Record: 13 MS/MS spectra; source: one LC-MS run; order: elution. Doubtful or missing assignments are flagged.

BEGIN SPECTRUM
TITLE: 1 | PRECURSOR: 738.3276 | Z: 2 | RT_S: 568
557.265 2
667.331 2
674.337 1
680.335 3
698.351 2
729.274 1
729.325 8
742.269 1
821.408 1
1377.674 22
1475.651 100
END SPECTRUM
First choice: ERTS(ph)TSSSSVQAR
Assignment confidence: 0.25
Alternative assignments: ERT(ph)STSSSSVQAR (confidence 0.15); ERTST(ph)SSSSVQAR (confidence 0.15)
Same sequence; the site is what is uncertain.
Observed mass: 1474.641 Da
Ions assigned, taking the likeliest candidate:
821.408,y8
742.269,b6
557.265,b5-H3PO4
729.325,parent-H2O²⁺
1475.651,parent

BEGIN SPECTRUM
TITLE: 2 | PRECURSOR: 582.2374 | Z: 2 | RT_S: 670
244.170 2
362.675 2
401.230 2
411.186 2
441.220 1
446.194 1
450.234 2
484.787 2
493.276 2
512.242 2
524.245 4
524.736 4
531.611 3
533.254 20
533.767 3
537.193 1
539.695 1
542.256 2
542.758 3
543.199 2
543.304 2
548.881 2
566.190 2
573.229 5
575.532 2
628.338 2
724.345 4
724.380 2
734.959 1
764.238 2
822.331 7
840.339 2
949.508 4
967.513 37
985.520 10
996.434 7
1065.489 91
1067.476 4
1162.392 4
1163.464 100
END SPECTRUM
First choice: FSQS(ph)TGDVDK
Assignment confidence: 0.25
Alternative assignments: FS(ph)QSTGDVDK (confidence 0.15)
Same sequence; the site is what is uncertain.
Observed mass: 1162.460 Da
Ions assigned, taking the likeliest candidate:
533.254,y5
573.229,parent-H2O²⁺
1163.464,parent

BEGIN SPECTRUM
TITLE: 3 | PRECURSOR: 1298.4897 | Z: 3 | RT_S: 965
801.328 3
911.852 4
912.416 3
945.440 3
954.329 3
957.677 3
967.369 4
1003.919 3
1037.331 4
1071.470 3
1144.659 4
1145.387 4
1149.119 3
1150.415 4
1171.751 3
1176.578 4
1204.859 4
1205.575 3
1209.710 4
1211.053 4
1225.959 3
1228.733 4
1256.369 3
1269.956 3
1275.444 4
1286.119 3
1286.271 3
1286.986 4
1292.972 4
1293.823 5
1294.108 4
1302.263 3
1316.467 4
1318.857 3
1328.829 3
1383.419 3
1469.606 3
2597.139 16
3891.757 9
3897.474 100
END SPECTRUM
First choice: no confident match
Observed mass: 3892.447 Da

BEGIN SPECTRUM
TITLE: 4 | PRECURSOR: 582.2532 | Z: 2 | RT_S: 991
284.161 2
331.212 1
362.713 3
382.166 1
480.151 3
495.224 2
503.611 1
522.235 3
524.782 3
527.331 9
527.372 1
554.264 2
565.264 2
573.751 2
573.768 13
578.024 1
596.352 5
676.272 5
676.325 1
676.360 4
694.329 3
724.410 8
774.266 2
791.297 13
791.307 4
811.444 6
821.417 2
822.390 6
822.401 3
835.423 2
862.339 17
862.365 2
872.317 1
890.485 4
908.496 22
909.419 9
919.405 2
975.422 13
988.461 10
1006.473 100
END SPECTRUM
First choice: STLADY(ph)SAQK
Assignment confidence: 0.85
Alternative assignments: nothing close
Error: +1.0 ppm
Backbone bonds with an ion: 4 of 9
Species: Homo sapiens
Observed mass: 1162.492 Da
Stretches of unproven order: S1-T2, Y6-K10
Ions assigned:
676.272,y5
791.297,y6
862.339,y7
975.422,y8
774.266,y6-NH3
284.161,b3-H2O

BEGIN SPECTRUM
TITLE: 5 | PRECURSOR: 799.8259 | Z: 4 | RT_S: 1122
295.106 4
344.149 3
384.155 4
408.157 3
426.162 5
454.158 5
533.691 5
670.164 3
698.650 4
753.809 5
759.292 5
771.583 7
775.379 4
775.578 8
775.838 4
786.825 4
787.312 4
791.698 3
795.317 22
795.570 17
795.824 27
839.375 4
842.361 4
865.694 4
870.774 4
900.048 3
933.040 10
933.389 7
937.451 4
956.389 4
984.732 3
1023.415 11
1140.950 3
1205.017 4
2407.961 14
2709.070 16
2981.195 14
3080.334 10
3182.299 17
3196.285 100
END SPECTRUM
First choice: no confident match
Observed mass: 3195.274 Da

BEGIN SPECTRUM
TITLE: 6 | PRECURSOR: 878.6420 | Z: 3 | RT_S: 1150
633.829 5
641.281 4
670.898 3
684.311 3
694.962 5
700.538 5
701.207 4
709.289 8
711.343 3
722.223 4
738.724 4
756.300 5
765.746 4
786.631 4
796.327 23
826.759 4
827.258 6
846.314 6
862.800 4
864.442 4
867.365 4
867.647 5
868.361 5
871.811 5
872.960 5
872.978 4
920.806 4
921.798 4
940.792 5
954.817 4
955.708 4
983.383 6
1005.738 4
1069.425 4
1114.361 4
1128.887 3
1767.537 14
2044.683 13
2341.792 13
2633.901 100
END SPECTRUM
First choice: YESY(ph)GMHSDDDANSDASSAC(cam)SER
Assignment confidence: 0.65
Alternative assignments: Y(ph)ESYGMHSDDDANSDASSAC(cam)SER (confidence 0.05); YESYGMHS(ph)DDDANSDASSAC(cam)SER (confidence 0.05); YES(ph)YGMHSDDDANSDASSAC(cam)SER (confidence 0.05)
Same sequence; the site is what is uncertain.
Species: Homo sapiens
Observed mass: 2632.904 Da
Ions assigned, taking the likeliest candidate:
709.289,y6
796.327,y7
867.365,y8
1069.425,y10
2341.792,y21
826.759,b14²⁺
1767.537,b15
954.817,b17-NH3²⁺
872.960,parent-NH3³⁺
2633.901,parent
827.258,b14²⁺ M+1
868.361,y8 M+1

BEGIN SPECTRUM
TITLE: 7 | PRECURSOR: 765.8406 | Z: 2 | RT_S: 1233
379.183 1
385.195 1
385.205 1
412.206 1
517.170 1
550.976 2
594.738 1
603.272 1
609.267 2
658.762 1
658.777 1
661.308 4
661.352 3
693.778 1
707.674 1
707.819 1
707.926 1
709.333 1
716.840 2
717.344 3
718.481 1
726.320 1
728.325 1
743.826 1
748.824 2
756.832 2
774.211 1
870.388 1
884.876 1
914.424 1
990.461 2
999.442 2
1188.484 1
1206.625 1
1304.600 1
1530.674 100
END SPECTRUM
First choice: GGNRFEPY(ph)ANPTK
Assignment confidence: 0.45
Alternative assignments: GGNRFEPYANPT(ph)K (confidence 0.15)
Same sequence; the site is what is uncertain.
Observed mass: 1529.667 Da
Ions assigned, taking the likeliest candidate:
870.388,y7
385.195,b4
661.308,b6
728.325,y12-H2O²⁺
716.840,parent-H3PO4²⁺
756.832,parent-H2O²⁺
1530.674,parent

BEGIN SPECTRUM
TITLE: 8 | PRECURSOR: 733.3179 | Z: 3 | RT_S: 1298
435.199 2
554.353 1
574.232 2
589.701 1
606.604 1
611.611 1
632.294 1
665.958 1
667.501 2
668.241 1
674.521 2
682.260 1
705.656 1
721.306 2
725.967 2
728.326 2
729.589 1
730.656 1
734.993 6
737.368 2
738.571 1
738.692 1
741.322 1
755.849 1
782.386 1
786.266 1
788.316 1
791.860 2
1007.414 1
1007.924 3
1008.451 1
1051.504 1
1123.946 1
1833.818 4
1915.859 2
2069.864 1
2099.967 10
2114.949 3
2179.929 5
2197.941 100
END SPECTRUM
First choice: KSEAGHASS(ph)PDSEVTSLC(cam)QK
Assignment confidence: 0.60
Alternative assignments: KSEAGHAS(ph)SPDSEVTSLC(cam)QK (confidence 0.15); KS(ph)EAGHASSPDSEVTSLC(cam)QK (confidence 0.10)
Same sequence; the site is what is uncertain.
Species: Homo sapiens
Observed mass: 2196.932 Da
Ions assigned, taking the likeliest candidate:
435.199,y3
1051.504,y9
632.294,y11²⁺
2069.864,y19
574.232,b11²⁺
682.260,b13²⁺
2197.941,parent

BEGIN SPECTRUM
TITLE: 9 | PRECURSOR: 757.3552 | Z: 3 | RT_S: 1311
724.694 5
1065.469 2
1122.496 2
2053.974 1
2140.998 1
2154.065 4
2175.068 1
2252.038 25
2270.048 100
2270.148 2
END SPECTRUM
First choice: ESKEEETSIDVAGKPNEVT(ph)K
Assignment confidence: 0.25
Alternative assignments: ESKEEETS(ph)IDVAGKPNEVTK (confidence 0.15); ES(ph)KEEETSIDVAGKPNEVTK (confidence 0.10); ESKEEET(ph)SIDVAGKPNEVTK (confidence 0.10)
Same sequence; the site is what is uncertain.
Observed mass: 2269.044 Da
Ions assigned, taking the likeliest candidate:
2053.974,y18
2140.998,y19
724.694,parent-H3PO4³⁺
2270.048,parent

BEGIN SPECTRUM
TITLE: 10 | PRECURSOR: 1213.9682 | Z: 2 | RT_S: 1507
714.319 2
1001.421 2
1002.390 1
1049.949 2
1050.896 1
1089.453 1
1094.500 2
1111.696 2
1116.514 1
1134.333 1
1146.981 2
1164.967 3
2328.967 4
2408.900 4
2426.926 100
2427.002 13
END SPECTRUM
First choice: no reliable match
Observed mass: 2425.922 Da

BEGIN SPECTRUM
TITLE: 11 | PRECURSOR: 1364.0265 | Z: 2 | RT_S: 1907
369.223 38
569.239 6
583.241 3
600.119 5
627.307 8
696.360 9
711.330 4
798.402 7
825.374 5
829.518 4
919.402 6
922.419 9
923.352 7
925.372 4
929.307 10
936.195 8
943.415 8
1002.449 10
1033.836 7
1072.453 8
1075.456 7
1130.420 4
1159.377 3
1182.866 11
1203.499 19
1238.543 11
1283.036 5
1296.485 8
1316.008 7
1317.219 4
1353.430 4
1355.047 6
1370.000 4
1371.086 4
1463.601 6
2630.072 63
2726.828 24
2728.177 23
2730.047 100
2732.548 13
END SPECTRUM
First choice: AGEQQLS(ph)EPEDMEMEAGDTDDPPR
Assignment confidence: 0.90
Alternative assignments: nothing close
Error: +0.9 ppm
Backbone bonds with an ion: 7 of 23
Species: Homo sapiens
Observed mass: 2726.038 Da
Stretches of unproven order: A1-L6, S7-E8, P9-D11, M12-E13, A16-D21, P22-R24
Ions assigned:
369.223,y3
943.415,y9
1072.453,y10
1203.499,y11
1463.601,y13
627.307,b6
923.352,b8
825.374,b8-H3PO4
922.419,b9-H3PO4

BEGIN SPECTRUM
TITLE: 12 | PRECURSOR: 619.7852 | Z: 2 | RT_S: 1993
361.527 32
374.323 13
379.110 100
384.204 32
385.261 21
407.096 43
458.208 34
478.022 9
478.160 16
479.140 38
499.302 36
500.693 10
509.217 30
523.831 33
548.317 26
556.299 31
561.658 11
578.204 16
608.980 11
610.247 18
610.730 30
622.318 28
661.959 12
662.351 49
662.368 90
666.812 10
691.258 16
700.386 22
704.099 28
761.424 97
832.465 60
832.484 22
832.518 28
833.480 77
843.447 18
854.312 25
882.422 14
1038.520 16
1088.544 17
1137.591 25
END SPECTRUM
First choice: Y(ph)YAVNYPLR
Assignment confidence: 0.55
Alternative assignments: YY(ph)AVNYPLR (confidence 0.40)
Same sequence; the site is what is uncertain.
Species: Homo sapiens
Observed mass: 1237.556 Da
Ions assigned, taking the likeliest candidate:
385.261,y3
548.317,y4
662.368,y5
761.424,y6
832.465,y7
407.096,b2
691.258,b5
854.312,b6
379.110,a2

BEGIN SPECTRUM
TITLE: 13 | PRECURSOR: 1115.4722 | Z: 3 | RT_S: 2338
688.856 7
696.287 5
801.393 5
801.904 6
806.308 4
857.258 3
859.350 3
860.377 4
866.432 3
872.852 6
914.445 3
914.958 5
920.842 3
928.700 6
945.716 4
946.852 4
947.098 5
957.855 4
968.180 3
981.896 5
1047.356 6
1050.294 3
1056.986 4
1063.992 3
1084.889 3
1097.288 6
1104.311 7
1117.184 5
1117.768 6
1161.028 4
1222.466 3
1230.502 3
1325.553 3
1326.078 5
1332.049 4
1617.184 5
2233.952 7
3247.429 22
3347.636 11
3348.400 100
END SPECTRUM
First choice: no confident match
Observed mass: 3343.395 Da

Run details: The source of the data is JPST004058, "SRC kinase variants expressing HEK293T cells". Sample organism: Homo sapiens. HEK293T cells expressing GFP-fused SRC kinase domain variants were compared with GFP-only control cells. Phosphopeptides were enriched and analysed by phosphoproteomics to study the effects of the variants. Sample details: strain: HEK293T; material: cell lysate; extract: TiO2 phosphopeptide enrichment. Cleaved with trypsin.